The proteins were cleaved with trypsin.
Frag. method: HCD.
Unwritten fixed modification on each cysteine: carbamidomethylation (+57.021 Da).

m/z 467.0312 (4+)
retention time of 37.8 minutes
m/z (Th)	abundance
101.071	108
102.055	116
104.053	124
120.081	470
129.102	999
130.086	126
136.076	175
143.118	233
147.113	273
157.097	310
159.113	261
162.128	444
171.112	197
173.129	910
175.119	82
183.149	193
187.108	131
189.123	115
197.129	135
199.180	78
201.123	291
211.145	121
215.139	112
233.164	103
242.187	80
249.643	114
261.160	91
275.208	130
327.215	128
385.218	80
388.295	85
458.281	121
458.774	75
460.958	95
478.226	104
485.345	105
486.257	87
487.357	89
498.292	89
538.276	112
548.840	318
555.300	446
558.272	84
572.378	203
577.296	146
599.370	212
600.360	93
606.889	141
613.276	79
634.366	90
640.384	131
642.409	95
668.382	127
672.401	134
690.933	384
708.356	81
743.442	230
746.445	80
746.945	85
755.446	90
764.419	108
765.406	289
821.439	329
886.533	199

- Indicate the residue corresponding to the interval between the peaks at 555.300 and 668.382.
  The spacing comes out at 113.082. That corresponds to leucine or isoleucine (L/I), residue mass 113.084.

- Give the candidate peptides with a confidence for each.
  RGLNGGITPLNSISPLKK
Chance of being right: 99%

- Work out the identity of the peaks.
  129.10 is y1-H2O+, 130.09 is y1-NH3+, 147.11 is y1+, 249.64 is b5++, 275.21 is y2+, 327.22 is b3+, 385.22 is b8++, 388.30 is y3+, 485.35 is y4+, 538.28 is b6-NH3+, 548.84 is y10++, 555.30 is b6+, 572.38 is y5+, 599.37 is y11++, 668.38 is b7+, 886.53 is y8+

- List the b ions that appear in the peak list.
  b3, b5, b6, b7 and b8.

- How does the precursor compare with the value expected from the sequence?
  The m/z calculates to 467.0296, so the error is +3.4 ppm.